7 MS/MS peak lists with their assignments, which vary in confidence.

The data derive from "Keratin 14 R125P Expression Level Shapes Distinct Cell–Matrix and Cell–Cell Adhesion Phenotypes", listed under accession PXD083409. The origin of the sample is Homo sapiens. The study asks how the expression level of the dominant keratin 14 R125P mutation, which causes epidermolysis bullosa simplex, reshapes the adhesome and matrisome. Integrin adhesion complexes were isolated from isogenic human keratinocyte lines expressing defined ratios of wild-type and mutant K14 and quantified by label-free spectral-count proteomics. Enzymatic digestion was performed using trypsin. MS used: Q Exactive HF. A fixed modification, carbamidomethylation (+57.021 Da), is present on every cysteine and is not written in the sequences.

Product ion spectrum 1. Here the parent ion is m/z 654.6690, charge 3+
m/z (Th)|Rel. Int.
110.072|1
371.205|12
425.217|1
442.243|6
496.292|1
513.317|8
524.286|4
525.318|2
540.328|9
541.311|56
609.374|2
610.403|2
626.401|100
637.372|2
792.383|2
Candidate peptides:
1) GYELHGSSLLICQSNKR [60%]
Fragment annotation:
792.383,y6
110.072,H immonium

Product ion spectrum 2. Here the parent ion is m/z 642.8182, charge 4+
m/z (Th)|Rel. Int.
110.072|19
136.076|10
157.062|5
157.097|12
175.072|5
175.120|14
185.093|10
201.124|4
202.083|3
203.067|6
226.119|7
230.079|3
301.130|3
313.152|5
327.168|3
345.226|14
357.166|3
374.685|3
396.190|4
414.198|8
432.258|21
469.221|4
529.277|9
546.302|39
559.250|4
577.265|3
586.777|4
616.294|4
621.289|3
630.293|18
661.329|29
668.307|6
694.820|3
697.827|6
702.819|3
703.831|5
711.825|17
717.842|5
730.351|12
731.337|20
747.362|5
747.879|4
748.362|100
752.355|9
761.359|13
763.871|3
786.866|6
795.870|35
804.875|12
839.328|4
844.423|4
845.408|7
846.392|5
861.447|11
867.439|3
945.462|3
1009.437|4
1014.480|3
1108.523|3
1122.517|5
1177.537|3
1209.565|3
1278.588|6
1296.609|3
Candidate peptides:
1) SPQTYM(ox)DGLLHYVSVISDNSGLR [99%]
Error: +4.3 ppm | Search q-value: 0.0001 | Organism: Homo sapiens
Fragment annotation:
175.120,y1
345.226,y3
432.258,y4
546.302,y5
661.329,y6
748.362,y7
374.685,y7(2+)
861.447,y8
185.093,b2
313.152,b3
414.198,b4
577.265,b5
839.328,b7
1009.437,b9
1122.517,b10
630.293,b11(2+)
711.825,b12(2+)
761.359,b13(2+)
804.875,b14(2+)
529.277,y5-NH3
730.351,y7-H2O
731.337,y7-NH3
844.423,y8-NH3
396.190,b4-H2O
559.250,b5-H2O
621.289,b11-H2O(2+)
702.819,b12-H2O(2+)
752.355,b13-H2O(2+)
795.870,b14-H2O(2+)
845.408,b15-H2O(2+)
945.462,b17-H2O(2+)
157.097,a2
175.072,int SD-CO
201.124,int IS
202.083,int NS
203.067,int SD
226.119,int PQ
230.079,int DN
301.130,int HY
327.168,int PQT
110.072,H immonium
136.076,Y immonium

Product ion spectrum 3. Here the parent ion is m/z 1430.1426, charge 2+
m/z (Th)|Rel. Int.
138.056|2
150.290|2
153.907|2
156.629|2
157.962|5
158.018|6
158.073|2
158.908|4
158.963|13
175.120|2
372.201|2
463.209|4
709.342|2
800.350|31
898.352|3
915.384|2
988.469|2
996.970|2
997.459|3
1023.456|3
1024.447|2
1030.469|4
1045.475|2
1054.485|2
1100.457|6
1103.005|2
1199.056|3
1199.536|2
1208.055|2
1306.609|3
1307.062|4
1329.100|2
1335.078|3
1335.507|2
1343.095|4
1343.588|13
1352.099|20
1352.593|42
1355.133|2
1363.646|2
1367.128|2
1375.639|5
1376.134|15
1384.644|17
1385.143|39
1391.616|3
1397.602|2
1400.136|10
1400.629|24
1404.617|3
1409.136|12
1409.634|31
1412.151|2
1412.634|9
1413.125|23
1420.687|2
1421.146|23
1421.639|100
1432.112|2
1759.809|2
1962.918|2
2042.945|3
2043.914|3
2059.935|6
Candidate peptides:
1) CAPFYNNRPWRPAEGQDAHECQR [90%]
Error: +6.7 ppm | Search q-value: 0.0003 | Organism: Homo sapiens
Fragment annotation:
175.120,y1
463.209,y3
800.350,y6
915.384,y7
1100.457,y9
1397.602,y12
996.970,y16(2+)
1023.456,b8
1306.609,b10
1759.809,b14
2059.935,b17
1030.469,b17(2+)
1199.056,b20(2+)
1343.095,b22(2+)
898.352,y7-NH3
988.469,y16-NH3(2+)
1045.475,y17-NH3(2+)
2042.945,b17-NH3
1421.146,prec-H2O(2+)
1421.639,prec-NH3(2+)

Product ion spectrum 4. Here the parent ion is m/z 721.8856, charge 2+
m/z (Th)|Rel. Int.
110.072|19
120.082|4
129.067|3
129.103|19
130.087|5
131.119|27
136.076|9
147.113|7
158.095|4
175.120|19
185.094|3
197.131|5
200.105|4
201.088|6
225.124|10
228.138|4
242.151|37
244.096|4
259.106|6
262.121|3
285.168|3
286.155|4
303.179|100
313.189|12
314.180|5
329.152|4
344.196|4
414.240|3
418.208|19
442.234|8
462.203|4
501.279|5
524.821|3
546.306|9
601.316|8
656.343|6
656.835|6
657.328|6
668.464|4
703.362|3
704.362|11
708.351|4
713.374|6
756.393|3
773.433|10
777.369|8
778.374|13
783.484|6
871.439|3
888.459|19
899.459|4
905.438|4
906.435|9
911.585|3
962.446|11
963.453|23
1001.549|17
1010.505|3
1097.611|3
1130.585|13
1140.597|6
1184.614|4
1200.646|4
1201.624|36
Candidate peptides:
1) ALQEWRERAQR [85%]
Error: +1.9 ppm | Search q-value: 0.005 | Organism: Homo sapiens
Fragment annotation:
175.120,y1
303.179,y2
1001.549,y7
501.279,y7(2+)
1130.585,y8
313.189,b3
442.234,b4
1140.597,b9
158.095,y1-NH3
285.168,y2-H2O
286.155,y2-NH3
414.240,a4
713.374,prec-NH3(2+)

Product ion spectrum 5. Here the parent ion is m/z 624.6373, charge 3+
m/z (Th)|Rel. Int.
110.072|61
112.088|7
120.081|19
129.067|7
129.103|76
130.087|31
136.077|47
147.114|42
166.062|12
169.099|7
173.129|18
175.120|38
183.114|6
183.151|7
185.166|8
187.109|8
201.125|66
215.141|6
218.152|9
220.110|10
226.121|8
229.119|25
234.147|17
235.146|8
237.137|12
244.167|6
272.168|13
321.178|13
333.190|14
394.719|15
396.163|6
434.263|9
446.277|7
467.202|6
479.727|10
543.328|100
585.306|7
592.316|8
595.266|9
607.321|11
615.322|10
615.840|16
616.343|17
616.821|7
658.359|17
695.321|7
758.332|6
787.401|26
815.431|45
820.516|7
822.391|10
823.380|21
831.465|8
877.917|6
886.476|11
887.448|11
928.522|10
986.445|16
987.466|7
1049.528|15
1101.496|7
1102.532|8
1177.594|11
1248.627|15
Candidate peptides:
1) VEGNSHAQYVEDPITGR [99%]
Error: +4.9 ppm | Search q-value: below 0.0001 | Organism: Homo sapiens
Fragment annotation:
175.120,y1
333.190,y3
446.277,y4
543.328,y5
272.168,y5(2+)
658.359,y6
787.401,y7
886.476,y8
1049.528,y9
1177.594,y10
1248.627,y11
822.391,y15(2+)
229.119,b2
695.321,b7
823.380,b8
986.445,b9
877.917,y16-H2O(2+)
201.125,a2
215.141,int IT
396.163,int GNSH
110.072,H immonium
112.088,R-NH3 immonium
136.077,Y immonium

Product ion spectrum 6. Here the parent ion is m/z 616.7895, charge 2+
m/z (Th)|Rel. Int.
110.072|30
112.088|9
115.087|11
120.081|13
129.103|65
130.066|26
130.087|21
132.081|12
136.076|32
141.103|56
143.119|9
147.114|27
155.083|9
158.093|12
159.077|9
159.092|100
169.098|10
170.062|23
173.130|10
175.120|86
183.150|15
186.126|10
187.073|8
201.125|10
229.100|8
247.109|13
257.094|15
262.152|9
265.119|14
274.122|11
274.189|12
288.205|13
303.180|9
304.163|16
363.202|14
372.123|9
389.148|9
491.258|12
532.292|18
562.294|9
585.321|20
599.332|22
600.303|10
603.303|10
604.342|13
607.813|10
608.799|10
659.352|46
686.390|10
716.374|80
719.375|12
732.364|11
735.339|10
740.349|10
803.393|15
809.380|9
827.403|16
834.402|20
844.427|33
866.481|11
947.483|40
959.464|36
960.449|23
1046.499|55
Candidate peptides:
1) WSDQGPAQTSR [99%]
Error: +5.1 ppm | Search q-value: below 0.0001 | Organism: Homo sapiens
Fragment annotation:
175.120,y1
262.152,y2
363.202,y3
491.258,y4
562.294,y5
659.352,y6
716.374,y7
844.427,y8
959.464,y9
1046.499,y10
274.122,b2
389.148,b3
158.093,y1-NH3
827.403,y8-NH3
112.088,R-NH3 immonium
159.092,W immonium

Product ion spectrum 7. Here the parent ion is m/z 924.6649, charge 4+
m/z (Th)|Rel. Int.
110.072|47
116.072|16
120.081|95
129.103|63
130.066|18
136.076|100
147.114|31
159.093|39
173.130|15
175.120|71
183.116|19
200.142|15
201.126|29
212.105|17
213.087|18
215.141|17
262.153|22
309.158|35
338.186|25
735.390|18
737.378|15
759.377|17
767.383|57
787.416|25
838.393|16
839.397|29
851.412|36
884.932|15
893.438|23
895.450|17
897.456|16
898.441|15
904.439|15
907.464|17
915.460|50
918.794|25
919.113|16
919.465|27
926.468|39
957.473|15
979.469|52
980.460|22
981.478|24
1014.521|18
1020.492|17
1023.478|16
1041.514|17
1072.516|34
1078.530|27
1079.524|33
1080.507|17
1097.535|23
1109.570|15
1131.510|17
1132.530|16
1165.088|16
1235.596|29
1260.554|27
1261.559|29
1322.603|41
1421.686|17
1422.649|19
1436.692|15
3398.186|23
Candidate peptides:
1) GGYYYYHNLETQEGGWDEPPNFVQNSM(ox)QLSR [90%]
Error: +6.6 ppm | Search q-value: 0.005 | Organism: Homo sapiens
Fragment annotation:
175.120,y1
262.153,y2
851.412,y7
979.469,y8
1078.530,y9
1436.692,y12
767.383,y13(2+)
1131.510,b9
1260.554,b10
787.416,y7-CH4SO
309.158,int PPN
110.072,H immonium
120.081,F immonium
136.076,Y immonium
159.093,W immonium
1079.524,y9 13C
1261.559,b10 13C